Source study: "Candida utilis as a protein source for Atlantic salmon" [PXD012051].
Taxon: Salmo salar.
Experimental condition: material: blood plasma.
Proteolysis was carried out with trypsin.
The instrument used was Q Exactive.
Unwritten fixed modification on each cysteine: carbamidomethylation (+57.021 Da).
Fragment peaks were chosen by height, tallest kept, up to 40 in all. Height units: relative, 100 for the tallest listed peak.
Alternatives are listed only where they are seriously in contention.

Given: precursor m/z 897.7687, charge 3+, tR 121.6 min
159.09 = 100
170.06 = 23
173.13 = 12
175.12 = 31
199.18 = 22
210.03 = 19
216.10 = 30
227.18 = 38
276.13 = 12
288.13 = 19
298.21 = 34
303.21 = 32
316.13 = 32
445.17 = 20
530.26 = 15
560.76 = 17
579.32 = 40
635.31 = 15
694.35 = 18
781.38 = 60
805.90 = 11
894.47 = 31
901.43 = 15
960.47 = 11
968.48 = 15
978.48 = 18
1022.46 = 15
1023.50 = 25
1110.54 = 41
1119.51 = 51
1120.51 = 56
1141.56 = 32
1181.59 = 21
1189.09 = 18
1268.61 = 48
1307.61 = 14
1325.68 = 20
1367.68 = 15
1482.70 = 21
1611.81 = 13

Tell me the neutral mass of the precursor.
2690.284 Da, calculated as (m/z − 1.00728) × 3.

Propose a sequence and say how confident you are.
1. WEEFFQTLKDVSASEISDFEKR (prob. 99%)

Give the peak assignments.
159.09 = immonium W, 175.12 = y1, 276.13 = internal FQ, 288.13 = a2, 303.21 = y2, 316.13 = b2, 445.17 = b3, 579.32 = y4, 694.35 = y5, 781.38 = y6, 805.90 = y14²⁺, 894.47 = y7, 968.48 = y17-NH3²⁺, 1023.50 = y8, 1110.54 = y9, 1181.59 = y10, 1268.61 = y11, 1367.68 = y12, 1482.70 = y13

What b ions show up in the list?
b2 and b3.

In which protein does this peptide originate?
Protein LEG1 homolog (LOC106607754, A0A1S3S853), residues 183 to 204; it is shared, with other genes numbering 1.

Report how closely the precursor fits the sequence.
Theory gives m/z 897.7694; the error is then -0.8 ppm.